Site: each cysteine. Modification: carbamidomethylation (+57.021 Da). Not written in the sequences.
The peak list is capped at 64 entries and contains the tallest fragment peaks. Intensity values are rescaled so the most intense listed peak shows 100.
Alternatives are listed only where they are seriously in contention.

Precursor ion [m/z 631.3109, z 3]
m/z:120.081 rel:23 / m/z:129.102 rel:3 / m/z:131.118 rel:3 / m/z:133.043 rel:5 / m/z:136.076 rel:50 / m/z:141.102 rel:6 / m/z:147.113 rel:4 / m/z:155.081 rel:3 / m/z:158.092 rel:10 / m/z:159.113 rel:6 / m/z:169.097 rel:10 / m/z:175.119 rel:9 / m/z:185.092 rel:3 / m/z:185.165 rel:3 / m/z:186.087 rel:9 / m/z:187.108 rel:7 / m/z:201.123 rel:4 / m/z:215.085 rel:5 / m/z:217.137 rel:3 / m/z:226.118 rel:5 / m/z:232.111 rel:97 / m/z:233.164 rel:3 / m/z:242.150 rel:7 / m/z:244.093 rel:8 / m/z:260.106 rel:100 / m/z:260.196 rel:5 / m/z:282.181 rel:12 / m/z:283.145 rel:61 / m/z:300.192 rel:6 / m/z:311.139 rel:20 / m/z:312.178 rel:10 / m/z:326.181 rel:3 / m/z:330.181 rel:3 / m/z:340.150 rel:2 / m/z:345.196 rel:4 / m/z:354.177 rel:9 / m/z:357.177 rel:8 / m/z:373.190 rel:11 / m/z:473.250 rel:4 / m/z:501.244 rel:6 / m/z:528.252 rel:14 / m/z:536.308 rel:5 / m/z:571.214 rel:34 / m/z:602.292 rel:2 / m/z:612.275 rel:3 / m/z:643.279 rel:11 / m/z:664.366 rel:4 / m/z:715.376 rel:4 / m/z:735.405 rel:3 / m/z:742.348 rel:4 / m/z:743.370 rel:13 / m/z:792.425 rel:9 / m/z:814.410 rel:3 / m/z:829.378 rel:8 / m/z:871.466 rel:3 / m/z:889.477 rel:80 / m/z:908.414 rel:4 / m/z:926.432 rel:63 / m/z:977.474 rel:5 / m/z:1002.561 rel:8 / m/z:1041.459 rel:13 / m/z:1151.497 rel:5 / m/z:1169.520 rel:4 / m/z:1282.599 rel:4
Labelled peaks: y_1 +R 175.12, y_2 +H 312.18, y_4 +SE 528.25, y_5 +D 643.28, y_6 +V 742.35, y_7 +S 829.38, y_8 +P 926.43, y_9 +D 1041.46, y_10 +Q 1169.52, y_11 +L 1282.60, b_2 +YF 311.14, y_1-NH3 158.09, y_8-H2O 908.41, y_10-H2O 1151.50, a_2 283.15, int LSV-H2O 282.18, int LSV 300.19, int LQD 357.18, Imm-F 120.08, Imm-Y 136.08
Candidates, best first:
1) YFLSVLQDPSVDSEHR: near certain
Modifications: none | Chemical formula: C84H126N22O28 | Share of listed intensity explained: 40% | Bonds covered: 11 of 15 | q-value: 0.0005 | Protein: LOW QUALITY PROTEIN: regulatory-associated protein of mTOR (LOC118264499, A0A9R0F4Z6) | Residues: 525-540 | Species: Spodoptera frugiperda | Precursor neutral mass: 1890.911 Da | Residues whose order the peaks leave open: Y1-F2, L3-V5, S13-E14

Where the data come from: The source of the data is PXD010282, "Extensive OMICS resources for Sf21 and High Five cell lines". Species in the dataset: Spodoptera frugiperda and Trichoplusia ni. Experimental condition: strain: Sf21; material: cells; extract: tryptic peptides, high pH reversed-phase prefractionated; method: MaxQuant Andromeda peak list, HCD FTMS. Proteolysis was carried out with trypsin. The peak lists were processed by MaxQuant, which moves fragments of known charge to their 1+ m/z.